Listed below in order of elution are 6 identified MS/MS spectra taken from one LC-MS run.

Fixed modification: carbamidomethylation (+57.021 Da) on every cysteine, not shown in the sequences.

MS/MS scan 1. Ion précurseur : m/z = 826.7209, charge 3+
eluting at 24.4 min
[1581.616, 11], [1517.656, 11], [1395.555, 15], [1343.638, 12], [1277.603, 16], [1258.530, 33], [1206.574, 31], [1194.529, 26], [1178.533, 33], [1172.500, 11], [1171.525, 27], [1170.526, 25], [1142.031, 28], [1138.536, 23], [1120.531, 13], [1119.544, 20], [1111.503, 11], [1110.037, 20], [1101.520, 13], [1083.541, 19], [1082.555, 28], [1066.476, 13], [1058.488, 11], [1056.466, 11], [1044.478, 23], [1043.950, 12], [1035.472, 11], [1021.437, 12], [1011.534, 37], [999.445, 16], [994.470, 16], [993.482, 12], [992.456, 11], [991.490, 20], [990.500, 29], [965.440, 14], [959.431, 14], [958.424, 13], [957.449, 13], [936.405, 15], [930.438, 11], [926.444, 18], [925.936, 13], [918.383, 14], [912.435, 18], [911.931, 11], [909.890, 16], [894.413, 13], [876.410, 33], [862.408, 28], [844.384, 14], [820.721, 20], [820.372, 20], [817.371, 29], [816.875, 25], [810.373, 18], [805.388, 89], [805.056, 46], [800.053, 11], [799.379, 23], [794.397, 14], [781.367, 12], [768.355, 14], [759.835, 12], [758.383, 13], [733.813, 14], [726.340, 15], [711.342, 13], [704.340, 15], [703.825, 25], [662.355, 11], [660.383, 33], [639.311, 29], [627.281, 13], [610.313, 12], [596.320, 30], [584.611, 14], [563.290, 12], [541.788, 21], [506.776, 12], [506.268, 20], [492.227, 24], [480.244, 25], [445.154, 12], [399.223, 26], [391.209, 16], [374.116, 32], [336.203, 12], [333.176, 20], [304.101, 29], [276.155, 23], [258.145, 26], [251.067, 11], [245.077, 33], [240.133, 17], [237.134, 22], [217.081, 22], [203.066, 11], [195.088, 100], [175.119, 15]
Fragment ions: 195.088 b2; 258.145 y2-H2O; 276.155 y2; 333.176 y3; 336.203 int(VHV); 391.209 b4; 399.223 b8^2; 480.244 y4; 506.268 b10^2; 541.788 b11^2; 610.313 b12^2; 627.281 y5; 660.383 b7; 711.342 b14^2; 726.340 y6; 733.813 y13^2; 805.056 p-CH4SO^3; 805.388 p-CH4SO^3 isotope; 810.373 b16-NH3^2; 820.372 p-H2O^3; 820.721 p-NH3^3; 876.410 b17^2; 925.936 b18^2; 926.444 b18^2 isotope; 999.445 b19^2; 1011.534 b10; 1035.472 y19-NH3^2; 1056.466 y9; 1082.555 b11; 1101.520 b21^2; 1110.037 y21-CH4SO^2; 1142.031 y21^2; 1194.529 y11-CH4SO; 1258.530 y11; 1517.656 y14-CH4SO
Proposed peptide: HGPVGLVHVDAHSDTNDVM[Oxidation]FGEK via the M+1 peak
ID confidence: high, 99%
Close rivals: none
Modified residues: oxidation on M19; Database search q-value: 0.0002; Source protein: Agmatinase (PMEA_00026716, A0AAU9XQ28)

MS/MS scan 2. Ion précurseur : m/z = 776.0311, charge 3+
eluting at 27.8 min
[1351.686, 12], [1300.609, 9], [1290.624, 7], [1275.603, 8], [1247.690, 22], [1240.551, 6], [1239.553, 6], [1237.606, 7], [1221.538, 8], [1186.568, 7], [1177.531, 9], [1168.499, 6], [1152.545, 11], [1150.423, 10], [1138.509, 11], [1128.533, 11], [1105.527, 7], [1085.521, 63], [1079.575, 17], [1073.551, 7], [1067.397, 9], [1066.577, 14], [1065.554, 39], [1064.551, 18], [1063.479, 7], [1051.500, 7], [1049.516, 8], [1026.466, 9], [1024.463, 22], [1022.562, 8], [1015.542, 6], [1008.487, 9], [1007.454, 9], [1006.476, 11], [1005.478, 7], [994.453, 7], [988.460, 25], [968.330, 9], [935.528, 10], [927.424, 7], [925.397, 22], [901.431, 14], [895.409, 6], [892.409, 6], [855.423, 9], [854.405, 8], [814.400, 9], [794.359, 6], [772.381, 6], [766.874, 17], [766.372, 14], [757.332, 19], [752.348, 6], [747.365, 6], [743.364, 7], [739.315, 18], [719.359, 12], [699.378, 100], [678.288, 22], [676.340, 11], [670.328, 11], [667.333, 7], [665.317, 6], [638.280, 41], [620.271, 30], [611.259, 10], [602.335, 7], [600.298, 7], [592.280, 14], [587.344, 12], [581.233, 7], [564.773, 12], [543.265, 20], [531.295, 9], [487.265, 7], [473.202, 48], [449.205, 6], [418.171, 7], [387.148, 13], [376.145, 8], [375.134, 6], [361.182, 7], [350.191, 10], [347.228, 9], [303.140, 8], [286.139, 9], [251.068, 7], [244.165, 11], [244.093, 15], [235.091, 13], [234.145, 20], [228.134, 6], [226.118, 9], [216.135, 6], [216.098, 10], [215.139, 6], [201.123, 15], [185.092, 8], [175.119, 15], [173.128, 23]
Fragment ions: 175.119 y1; 226.118 int(PAG); 228.134 int(GLG); 286.139 int(TPS); 350.191 y7^2; 361.182 y3; 375.134 b3; 387.148 int(PSSD); 531.295 y5; 543.265 y11^2; 611.259 b5; 620.271 b10^2; 699.378 y7; 739.315 b6; 814.400 y8; 901.431 y9; 925.397 b7; 988.460 y10; 1007.454 b8-NH3; 1024.463 b8; 1085.521 y11; 1138.509 b9; 1186.568 y12; 1221.538 b10-H2O; 1239.553 b10; 1240.551 b10 isotope; 1300.609 y13
Proposed peptide: MDQVHQWVNTPSSDPAGLGER via the M+2 peak
ID confidence: high, 99%
Close rivals: none
Modified residues: none; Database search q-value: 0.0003

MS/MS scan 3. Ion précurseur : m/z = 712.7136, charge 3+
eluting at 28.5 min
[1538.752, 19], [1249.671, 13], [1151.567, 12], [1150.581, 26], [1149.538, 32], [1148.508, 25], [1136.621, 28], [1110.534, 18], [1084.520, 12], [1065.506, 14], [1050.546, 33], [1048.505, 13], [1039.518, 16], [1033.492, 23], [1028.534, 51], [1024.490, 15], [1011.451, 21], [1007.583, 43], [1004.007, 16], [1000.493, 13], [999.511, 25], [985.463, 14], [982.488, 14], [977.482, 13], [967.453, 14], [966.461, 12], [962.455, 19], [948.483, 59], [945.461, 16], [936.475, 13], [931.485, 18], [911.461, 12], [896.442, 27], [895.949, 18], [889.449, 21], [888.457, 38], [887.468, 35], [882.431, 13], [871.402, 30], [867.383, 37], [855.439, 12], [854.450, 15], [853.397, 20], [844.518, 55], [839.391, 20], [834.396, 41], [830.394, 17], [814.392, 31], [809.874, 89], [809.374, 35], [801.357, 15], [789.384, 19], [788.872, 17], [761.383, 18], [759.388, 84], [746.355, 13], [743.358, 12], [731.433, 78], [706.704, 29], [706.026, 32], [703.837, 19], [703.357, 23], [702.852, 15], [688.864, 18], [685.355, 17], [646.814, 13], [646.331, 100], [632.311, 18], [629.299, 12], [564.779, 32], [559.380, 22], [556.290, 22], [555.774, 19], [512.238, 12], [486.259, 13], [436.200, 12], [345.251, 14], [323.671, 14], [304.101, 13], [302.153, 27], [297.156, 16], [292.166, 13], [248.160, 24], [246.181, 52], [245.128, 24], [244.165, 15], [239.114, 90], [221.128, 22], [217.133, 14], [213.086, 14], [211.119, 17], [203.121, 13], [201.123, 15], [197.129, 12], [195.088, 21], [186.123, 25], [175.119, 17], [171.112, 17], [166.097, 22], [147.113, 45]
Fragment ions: 147.113 y1; 186.123 b2; 246.181 y2; 297.156 b3-NH3; 345.251 y3; 555.774 b10-H2O^2; 559.380 y5; 564.779 b10^2; 685.355 b6; 702.852 b12^2; 703.357 b12^2 isotope; 706.704 p-NH3^3; 731.433 y7; 788.872 b14^2; 814.392 b7; 830.394 b15-H2O^2; 839.391 b15^2; 844.518 y8; 853.397 b8-H2O; 871.402 b8; 895.949 b16^2; 911.461 y16^2; 936.475 b17-H2O^2; 945.461 b17^2; 982.488 b9-NH3; 999.511 b9; 1004.007 y18^2; 1007.583 y9; 1110.534 b10-H2O; 1136.621 y10
Proposed peptide: KGQLEEEGKEYLGDTLVVK via the M+1 peak
ID confidence: high, 99%
Close rivals: none
Modified residues: none; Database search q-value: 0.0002

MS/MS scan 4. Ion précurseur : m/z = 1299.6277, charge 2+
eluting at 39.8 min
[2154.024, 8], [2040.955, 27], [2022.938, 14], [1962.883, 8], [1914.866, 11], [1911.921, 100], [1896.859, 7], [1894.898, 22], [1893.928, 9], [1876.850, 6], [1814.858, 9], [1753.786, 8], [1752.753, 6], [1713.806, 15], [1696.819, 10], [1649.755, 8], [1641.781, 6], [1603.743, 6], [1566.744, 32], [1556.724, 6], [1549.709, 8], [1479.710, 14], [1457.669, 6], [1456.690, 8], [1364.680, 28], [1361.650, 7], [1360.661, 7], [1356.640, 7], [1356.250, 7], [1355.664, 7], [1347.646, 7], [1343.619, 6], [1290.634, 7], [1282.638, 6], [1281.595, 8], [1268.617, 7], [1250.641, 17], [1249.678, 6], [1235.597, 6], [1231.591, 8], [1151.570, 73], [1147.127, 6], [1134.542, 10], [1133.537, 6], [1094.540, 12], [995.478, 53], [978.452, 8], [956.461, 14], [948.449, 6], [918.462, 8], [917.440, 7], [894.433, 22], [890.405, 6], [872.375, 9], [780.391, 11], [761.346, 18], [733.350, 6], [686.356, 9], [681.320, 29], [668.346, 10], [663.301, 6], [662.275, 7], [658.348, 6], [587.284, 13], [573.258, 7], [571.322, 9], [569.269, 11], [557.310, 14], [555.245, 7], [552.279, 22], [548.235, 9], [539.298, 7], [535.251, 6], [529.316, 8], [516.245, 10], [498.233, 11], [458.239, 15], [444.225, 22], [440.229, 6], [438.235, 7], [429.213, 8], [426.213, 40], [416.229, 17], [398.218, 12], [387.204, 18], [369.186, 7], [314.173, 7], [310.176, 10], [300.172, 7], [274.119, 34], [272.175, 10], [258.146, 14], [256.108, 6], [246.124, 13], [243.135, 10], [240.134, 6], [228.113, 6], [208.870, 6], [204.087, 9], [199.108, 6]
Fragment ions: 199.108 int(PT); 240.134 b3-H2O; 243.135 int(IE); 246.124 int(SW-CO); 256.108 int(SW-H2O); 258.146 b3; 272.175 int(WI-CO); 274.119 int(SW); 300.172 int(WI); 310.176 y2; 387.204 int(SWI); 416.229 a4; 426.213 b4-H2O; 429.213 int(WIE); 438.235 y3; 444.225 b4; 516.245 int(SWIE); 529.316 a5; 535.251 y4-NH3; 539.298 b5-H2O; 548.235 int(PTFSD); 552.279 y4; 557.310 b5; 662.275 int(PTFSDN); 668.346 b6-H2O; 681.320 y5; 686.356 b6; 780.391 y6; 894.433 y7; 956.461 y17^2; 978.452 y8-NH3; 995.478 y8; 1094.540 y9; 1134.542 y10-NH3; 1151.570 y10; 1250.641 y11; 1364.680 y12; 1479.710 y13; 1549.709 y14-NH3; 1566.744 y14; 1713.806 y15; 1814.858 y16; 1894.898 y17-NH3; 1911.921 y17; 2022.938 y18-H2O; 2040.955 y18; 2154.024 y19
Proposed peptide: AVSWIEPTFSDNVGVTNVENQYK via the M+1 peak
ID confidence: high, 99%
Close rivals: none
Modified residues: none; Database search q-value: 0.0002

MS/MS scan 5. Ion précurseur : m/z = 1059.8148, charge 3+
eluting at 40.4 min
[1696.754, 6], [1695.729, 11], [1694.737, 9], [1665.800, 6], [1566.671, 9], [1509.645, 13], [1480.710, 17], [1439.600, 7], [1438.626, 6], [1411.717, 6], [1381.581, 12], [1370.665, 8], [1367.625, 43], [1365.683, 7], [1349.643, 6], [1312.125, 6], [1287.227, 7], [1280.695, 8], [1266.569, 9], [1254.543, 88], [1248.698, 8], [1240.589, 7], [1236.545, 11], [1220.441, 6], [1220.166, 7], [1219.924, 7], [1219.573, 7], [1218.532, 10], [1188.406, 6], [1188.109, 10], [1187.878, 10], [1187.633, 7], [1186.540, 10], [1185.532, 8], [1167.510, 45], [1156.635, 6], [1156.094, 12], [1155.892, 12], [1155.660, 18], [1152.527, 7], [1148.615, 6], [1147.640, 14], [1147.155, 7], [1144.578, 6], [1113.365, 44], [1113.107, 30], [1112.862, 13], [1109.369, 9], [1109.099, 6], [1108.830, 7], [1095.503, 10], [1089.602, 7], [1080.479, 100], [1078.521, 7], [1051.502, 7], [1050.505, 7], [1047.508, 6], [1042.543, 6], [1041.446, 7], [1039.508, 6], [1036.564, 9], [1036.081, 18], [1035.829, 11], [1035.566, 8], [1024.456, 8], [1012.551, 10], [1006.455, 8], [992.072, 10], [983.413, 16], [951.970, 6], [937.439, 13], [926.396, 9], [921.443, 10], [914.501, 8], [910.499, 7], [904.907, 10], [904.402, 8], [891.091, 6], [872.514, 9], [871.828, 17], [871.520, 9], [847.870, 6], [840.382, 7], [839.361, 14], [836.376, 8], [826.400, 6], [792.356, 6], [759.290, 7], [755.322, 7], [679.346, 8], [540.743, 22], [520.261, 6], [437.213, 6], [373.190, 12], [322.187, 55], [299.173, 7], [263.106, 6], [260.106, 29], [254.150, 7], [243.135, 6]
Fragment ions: 243.135 int(LE); 299.173 int(GQL); 322.187 y2; 437.213 y3; 540.743 y9^2; 679.346 y5; 755.322 b15^2; 836.376 b7; 839.361 y6; 847.870 b17^2; 904.402 b18^2; 904.907 b18^2 isotope; 926.396 y7; 937.439 b8; 983.413 y8; 1006.455 b9-H2O; 1024.456 b9; 1080.479 y9; 1095.503 b10; 1152.527 b11; 1167.510 y10; 1236.545 y11-H2O; 1254.543 y11; 1266.569 b12; 1367.625 y12; 1381.581 b13; 1438.626 b14; 1480.710 y13; 1509.645 b15; 1566.671 b16; 1665.800 y15; 1694.737 b17; 1695.729 b17 isotope
Proposed peptide: GYSFLMHTSAGNDGAGQLLSSPGSCLEDFR via the M+3 peak
ID confidence: high, 99%
Close rivals: none
Modified residues: only the fixed ones; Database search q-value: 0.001

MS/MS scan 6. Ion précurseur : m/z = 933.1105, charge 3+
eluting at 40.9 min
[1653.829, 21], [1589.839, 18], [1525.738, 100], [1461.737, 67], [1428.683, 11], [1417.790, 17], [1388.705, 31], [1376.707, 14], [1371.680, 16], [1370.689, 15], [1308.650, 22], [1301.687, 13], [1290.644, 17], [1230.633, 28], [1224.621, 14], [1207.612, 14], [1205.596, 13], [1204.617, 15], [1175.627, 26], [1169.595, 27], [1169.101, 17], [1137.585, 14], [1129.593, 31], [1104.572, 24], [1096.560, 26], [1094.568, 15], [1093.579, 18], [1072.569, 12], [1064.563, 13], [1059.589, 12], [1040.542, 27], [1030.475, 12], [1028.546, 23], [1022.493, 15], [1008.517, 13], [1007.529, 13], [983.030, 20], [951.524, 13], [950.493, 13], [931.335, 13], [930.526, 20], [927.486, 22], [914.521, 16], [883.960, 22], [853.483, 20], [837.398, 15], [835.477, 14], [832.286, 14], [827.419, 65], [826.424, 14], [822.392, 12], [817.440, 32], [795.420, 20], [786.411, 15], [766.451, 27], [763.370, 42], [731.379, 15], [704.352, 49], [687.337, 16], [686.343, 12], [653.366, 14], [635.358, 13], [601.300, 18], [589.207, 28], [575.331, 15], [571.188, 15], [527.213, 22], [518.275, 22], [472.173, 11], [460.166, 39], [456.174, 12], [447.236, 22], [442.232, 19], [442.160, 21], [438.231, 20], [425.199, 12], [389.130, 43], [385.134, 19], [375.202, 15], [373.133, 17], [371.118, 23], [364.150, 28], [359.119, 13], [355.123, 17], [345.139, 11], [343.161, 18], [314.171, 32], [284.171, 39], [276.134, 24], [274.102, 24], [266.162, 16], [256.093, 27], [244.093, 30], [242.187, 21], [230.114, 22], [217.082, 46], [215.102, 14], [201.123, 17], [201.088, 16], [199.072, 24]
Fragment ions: 199.072 b2-H2O; 201.088 int(AE); 215.102 int(DV); 217.082 b2; 242.187 int(IK); 244.093 int(QD); 256.093 b3-H2O; 266.162 y2-H2O; 274.102 b3; 284.171 y2; 314.171 int(DVV); 343.161 int(QDV); 345.139 int(TGDA); 355.123 int(EQD-H2O); 371.118 b4-H2O; 373.133 int(EQD); 389.130 b4; 442.160 b5-H2O; 442.232 int(QDVV); 447.236 y3; 460.166 b5; 518.275 y4; 589.207 b6; 686.343 y10^2; 687.337 y5-NH3; 704.352 y5; 763.370 y12^2; 795.420 y13-CH4SO^2; 817.440 y6; 827.419 y13^2; 832.286 b8; 883.960 y14^2; 930.526 y7; 983.030 y16^2; 1040.542 y17^2; 1072.569 y18-CH4SO^2; 1093.579 y8; 1104.572 y18^2; 1169.101 y19^2; 1169.595 y19^2 isotope; 1204.617 y20^2; 1207.612 y9-NH3; 1224.621 y9; 1290.644 y22^2; 1371.680 y10; 1428.683 y11; 1461.737 y12-CH4SO; 1525.738 y12; 1589.839 y13-CH4SO; 1653.829 y13
Proposed peptide: DTGDAEQDVVIKPGM[Oxidation]MYLIWAYHK via the M+1 peak
ID confidence: fairly high, 85%
Close rivals: DTGDAEQDVVIKPGMM[Oxidation]YLIWAYHK via the M+1 peak, very low, 10%
Modified residues: oxidation on M15; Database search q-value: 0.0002

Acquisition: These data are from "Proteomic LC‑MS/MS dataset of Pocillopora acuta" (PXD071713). The sample is from Pocillopora acuta. The sample: material: whole larvae (pool of 10); time: stage 4 settler. The peptides result from digestion with trypsin. The peptide ions were fragmented by HCD; the mass spectrometer was Q Exactive HF.